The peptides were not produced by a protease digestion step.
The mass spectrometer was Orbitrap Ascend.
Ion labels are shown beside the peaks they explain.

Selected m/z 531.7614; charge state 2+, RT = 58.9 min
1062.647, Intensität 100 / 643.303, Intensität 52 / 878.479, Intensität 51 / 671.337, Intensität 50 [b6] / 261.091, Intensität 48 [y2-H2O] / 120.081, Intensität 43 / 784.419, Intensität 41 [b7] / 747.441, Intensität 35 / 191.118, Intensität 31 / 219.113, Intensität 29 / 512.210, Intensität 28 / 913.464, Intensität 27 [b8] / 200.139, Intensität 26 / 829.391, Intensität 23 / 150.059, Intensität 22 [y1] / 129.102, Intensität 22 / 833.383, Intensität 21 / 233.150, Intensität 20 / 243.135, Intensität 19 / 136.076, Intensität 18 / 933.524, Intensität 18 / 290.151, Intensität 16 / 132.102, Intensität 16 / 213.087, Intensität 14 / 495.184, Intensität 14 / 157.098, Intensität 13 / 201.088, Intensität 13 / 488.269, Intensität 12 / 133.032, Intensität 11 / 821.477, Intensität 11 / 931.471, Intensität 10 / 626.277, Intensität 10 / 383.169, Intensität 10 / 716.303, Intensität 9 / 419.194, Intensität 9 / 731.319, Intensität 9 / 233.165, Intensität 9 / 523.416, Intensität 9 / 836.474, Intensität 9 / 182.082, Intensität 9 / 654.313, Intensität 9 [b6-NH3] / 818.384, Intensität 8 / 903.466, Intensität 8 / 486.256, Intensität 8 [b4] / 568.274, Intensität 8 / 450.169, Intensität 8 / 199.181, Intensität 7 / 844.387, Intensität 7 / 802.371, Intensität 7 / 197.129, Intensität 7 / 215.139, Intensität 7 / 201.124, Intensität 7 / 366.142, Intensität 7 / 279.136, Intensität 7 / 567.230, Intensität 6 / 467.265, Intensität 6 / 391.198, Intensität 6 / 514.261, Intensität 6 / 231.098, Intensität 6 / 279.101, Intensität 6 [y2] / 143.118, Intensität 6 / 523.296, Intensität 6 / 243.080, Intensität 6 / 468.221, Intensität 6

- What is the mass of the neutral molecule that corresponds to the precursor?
  1061.508 Da, calculated as (m/z − 1.00728) × 2.

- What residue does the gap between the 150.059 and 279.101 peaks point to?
  The residue mass of glutamate (E) is 129.043, which matches the gap of 129.042.

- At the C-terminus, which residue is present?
  Methionine (M).

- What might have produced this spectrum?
  KEDINAIEM
Est. probability: 0.90

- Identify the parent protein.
  RNA-binding protein 25 (RBM25, P49756), residues 261 to 269.

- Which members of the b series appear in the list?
  b4, b6, b7 and b8.

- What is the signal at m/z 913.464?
  The peak at m/z 913.464 is the ion b8, which here means the first 8 residues (KEDINAIE), charge 1+.